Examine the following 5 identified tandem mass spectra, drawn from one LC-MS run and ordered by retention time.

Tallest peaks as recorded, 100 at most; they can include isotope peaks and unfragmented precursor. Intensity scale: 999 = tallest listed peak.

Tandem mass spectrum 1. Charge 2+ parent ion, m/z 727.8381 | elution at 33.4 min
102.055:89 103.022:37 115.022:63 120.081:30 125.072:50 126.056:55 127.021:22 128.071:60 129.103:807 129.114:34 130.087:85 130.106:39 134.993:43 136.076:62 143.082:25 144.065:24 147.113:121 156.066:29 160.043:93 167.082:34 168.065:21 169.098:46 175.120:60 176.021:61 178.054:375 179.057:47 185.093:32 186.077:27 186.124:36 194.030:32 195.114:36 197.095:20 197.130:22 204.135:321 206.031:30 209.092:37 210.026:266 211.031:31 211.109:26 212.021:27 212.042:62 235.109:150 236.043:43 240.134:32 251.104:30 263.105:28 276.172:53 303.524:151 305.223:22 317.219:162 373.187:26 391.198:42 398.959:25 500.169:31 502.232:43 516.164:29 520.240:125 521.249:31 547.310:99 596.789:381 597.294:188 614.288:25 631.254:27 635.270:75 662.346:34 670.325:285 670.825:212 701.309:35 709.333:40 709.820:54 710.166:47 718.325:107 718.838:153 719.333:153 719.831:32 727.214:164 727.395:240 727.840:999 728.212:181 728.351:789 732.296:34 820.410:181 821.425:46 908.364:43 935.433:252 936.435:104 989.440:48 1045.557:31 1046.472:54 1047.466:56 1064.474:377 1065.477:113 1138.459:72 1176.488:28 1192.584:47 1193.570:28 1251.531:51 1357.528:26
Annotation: 147.113: y1 +K; 204.135: y2 +G; 317.219: y3 +I; 547.310: y5 +SE[+14.0157]; 662.346: y6 +D; 820.410: y8 +GT; 935.433: y9 +D; 1064.474: y10 +E; 1192.584: y11 +K; 596.789: y11^2; 670.325: y12^2 +F; 263.105: b2 +DF; 391.198: b3 +K; 520.240: b4 +E; 635.270: b5 +D; 908.364: b8 +GTD; 1138.459: b10 +SE[+14.0157]; 1251.531: b11 +I; 129.103: y1-18; 130.087: y1-17; 186.124: y2-18; 1046.472: y10-18; 373.187: b3-18; 502.232: b4-18; 235.109: a2; 718.838: parent-18^2; 719.333: parent-17^2; 727.840: parent^2; 276.172: internal-FK; 102.055: immonium E; 120.081: immonium F; 130.106: y1-18 isotope; 597.294: y11^2 isotope; 670.825: y12^2 isotope; 719.831: parent-17^2 isotope; 936.435: y9 isotope; 1047.466: y10-18 isotope; 1065.477: y10 isotope
Candidate sequences:
1. DFKEDGTDSE[+14.0157]IGK [0.90]
Theoretical neutral mass: 1453.6573 Da

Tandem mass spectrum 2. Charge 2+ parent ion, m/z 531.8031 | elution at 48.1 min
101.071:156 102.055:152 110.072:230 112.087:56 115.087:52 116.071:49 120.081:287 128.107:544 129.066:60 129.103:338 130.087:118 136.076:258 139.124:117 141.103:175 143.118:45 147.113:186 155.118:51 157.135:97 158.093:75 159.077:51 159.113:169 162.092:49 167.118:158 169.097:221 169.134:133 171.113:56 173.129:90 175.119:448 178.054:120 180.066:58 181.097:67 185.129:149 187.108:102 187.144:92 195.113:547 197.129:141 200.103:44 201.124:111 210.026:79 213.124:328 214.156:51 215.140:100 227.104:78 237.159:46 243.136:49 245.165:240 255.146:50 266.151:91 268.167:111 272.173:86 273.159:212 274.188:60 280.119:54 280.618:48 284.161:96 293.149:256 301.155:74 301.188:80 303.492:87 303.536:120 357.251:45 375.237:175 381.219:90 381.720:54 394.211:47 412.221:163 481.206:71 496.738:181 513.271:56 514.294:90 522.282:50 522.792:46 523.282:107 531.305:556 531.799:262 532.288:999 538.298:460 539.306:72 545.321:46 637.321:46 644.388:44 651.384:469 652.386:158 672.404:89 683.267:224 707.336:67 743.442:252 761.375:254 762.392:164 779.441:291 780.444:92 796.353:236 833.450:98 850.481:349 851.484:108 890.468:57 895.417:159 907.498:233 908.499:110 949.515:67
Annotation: 175.119: y1 +R; 274.188: y2 +V; 375.237: y3 +T; 538.298: y4 +Y; 651.384: y5 +L; 779.441: y6 +Q; 850.481: y7 +A; 907.498: y8 +G; 213.124: b2 +[+42.0106]-LG; 284.161: b3 +A; 412.221: b4 +Q; 158.093: y1-17; 381.219: y6-18^2; 833.450: y7-17; 890.468: y8-17; 195.113: b2-18; 266.151: b3-18; 394.211: b4-18; 128.107: a1; 185.129: a2; 522.792: parent-18^2; 531.799: parent^2; 101.071: immonium Q; 112.087: immonium R-17; 136.076: immonium Y; 381.720: y6-18^2 isotope; 539.306: y4 isotope; 652.386: y5 isotope; 780.444: y6 isotope; 851.484: y7 isotope; 908.499: y8 isotope
Candidate sequences:
1. [+42.0106]-LGAQLYTVR [0.85]
Theoretical neutral mass: 1061.5869 Da

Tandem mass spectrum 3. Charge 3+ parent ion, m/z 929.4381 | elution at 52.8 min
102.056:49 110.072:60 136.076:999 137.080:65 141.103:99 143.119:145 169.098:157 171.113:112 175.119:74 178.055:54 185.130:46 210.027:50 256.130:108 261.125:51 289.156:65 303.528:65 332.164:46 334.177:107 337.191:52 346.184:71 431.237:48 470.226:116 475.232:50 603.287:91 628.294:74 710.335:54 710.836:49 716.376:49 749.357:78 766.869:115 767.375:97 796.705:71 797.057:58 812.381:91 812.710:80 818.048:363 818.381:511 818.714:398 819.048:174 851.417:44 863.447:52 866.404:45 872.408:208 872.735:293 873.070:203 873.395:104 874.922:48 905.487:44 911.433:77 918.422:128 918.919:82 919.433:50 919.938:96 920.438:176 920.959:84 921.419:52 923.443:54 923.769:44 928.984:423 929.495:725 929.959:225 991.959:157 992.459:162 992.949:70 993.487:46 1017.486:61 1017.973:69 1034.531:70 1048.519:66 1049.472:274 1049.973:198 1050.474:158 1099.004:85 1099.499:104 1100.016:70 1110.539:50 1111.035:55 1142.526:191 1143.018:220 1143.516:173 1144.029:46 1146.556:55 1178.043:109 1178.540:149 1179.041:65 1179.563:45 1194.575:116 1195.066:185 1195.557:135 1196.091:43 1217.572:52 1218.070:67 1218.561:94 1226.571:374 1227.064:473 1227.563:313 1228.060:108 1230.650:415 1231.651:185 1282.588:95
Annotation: 175.119: y1 +R; 346.184: y3 +GN; 475.232: y4 +E; 603.287: y5 +Q; 716.376: y6 +I; 863.447: y7 +F; 1048.519: y9 +GQ; 1282.588: y11 +SM[+15.9949]; 710.335: y12^2 +H; 766.869: y13^2 +L; 874.922: y15^2 +TD; 918.422: y16^2 +S; 991.959: y17^2 +F; 1049.472: y18^2 +D; 1099.004: y19^2 +V; 1142.526: y20^2 +S; 1178.043: y21^2 +A; 1226.571: y22^2 +P; 818.048: y22^3; 872.408: y23^3 +Y; 171.113: b2 +GI; 334.177: b3 +Y; 431.237: b4 +P; 866.404: y15-17^2; 1194.575: y22-64^2; 1217.572: y22-18^2; 143.119: a2; 923.443: parent-17^3; 141.103: internal-PA-28; 169.098: internal-PA; 256.130: internal-PAS; 261.125: internal-YP; 332.164: internal-YPA; 470.226: internal-PASVD; 102.056: immonium E; 110.072: immonium H; 136.076: immonium Y; 137.080: immonium Y isotope; 710.836: y12^2 isotope; 767.375: y13^2 isotope; 818.381: y22^3 isotope; 818.714: y22^3 2nd isotope; 819.048: y22^3 3rd isotope; 872.735: y23^3 isotope; 873.070: y23^3 2nd isotope; 918.919: y16^2 isotope; 923.769: parent-17^3 isotope; 992.459: y17^2 isotope; 1049.973: y18^2 isotope; 1050.474: y18^2 2nd isotope; 1099.499: y19^2 isotope; 1178.540: y21^2 isotope; 1179.041: y21^2 2nd isotope; 1218.070: y22-18^2 isotope; 1227.064: y22^2 isotope; 1227.563: y22^2 2nd isotope; 1228.060: y22^2 3rd isotope
Candidate sequences:
1. GIYPASVDFSTDLHSM[+15.9949]GQFIQEGNR isolated at M+1 [0.98]
Theoretical neutral mass: 2784.2813 Da

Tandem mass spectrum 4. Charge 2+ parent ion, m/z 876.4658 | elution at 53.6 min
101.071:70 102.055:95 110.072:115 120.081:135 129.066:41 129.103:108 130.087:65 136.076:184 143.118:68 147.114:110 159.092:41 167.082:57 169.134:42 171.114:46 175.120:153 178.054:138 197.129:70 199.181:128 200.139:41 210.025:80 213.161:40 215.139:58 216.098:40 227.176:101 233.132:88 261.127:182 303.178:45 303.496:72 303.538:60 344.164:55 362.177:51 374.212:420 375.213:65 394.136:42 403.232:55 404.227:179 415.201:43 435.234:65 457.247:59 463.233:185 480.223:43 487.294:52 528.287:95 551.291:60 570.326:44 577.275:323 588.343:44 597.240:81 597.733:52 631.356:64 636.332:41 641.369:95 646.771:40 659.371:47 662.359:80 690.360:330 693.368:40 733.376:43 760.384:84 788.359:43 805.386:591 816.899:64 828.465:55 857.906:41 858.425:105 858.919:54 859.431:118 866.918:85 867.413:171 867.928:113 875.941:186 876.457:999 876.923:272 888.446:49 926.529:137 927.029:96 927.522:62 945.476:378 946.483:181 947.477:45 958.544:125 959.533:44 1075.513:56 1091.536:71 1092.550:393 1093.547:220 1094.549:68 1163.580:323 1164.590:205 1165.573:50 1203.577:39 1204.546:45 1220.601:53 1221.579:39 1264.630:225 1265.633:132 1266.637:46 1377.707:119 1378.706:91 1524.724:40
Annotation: 175.120: y1 +R; 303.178: y2 +Q; 404.227: y3 +T; 631.356: y5 +NI; 760.384: y6 +E; 888.446: y7 +Q; 945.476: y8 +G; 1092.550: y9 +F; 1163.580: y10 +A; 1264.630: y11 +T; 1377.707: y12 +L; 1524.724: y13 +M[+15.9949]; 227.176: b2 +II; 374.212: b3 +M[+15.9949]; 487.294: b4 +L; 588.343: b5 +T; 659.371: b6 +A; 1075.513: y9-17; 570.326: b5-18; 641.369: b6-18; 199.181: a2; 344.164: internal-M[+15.9949]LT-18; 362.177: internal-M[+15.9949]LT; 101.071: immonium Q; 102.055: immonium E; 120.081: immonium F; 375.213: b3 isotope; 946.483: y8 isotope; 1093.547: y9 isotope; 1094.549: y9 2nd isotope; 1164.590: y10 isotope; 1265.633: y11 isotope; 1266.637: y11 2nd isotope; 1378.706: y12 isotope
Candidate sequences:
1. IIM[+15.9949]LTAFGQENITQR isolated at M+1 [0.99]
Theoretical neutral mass: 1749.9084 Da

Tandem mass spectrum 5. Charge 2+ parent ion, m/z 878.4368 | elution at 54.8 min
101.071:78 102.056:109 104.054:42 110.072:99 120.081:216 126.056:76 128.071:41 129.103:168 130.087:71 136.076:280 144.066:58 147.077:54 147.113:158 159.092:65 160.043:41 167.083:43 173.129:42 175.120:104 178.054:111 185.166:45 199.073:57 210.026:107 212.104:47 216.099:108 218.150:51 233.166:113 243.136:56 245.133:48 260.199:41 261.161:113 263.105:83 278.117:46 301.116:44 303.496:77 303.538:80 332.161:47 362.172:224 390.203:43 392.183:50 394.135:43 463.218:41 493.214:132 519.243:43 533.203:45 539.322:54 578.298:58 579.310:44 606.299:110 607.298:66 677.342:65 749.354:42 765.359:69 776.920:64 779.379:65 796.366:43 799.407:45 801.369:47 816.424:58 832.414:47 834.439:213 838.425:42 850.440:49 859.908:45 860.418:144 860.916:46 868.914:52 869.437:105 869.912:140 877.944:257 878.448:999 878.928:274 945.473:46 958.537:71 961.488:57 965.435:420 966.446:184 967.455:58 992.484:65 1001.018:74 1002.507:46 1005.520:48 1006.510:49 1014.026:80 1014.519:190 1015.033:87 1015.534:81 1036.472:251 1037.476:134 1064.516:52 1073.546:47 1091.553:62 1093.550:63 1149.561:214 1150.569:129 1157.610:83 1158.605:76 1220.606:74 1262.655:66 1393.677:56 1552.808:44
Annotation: 147.113: y1 +K; 965.435: y9; 1036.472: y10 +A; 1149.561: y11 +I; 1262.655: y12 +I; 1393.677: y13 +M; 263.105: b2 +FD; 362.172: b3 +V; 493.214: b4 +M; 606.299: b5 +I; 129.103: y1-18; 130.087: y1-17; 578.298: a5; 868.914: parent-18^2; 104.054: immonium M; 120.081: immonium F; 607.298: b5 isotope; 966.446: y9 isotope; 967.455: y9 2nd isotope; 1037.476: y10 isotope; 1150.569: y11 isotope
Candidate sequences:
1. FDVMIIAPC[+57.0215]TGNTTSK isolated at M+1 [0.90]
Theoretical neutral mass: 1753.8379 Da

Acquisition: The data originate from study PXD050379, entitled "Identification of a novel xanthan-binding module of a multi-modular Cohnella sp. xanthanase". The sample comes from Cohnella sp. The peptides come from proteins digested with trypsin. Fragmentation by HCD; spectra measured on Q Exactive HF.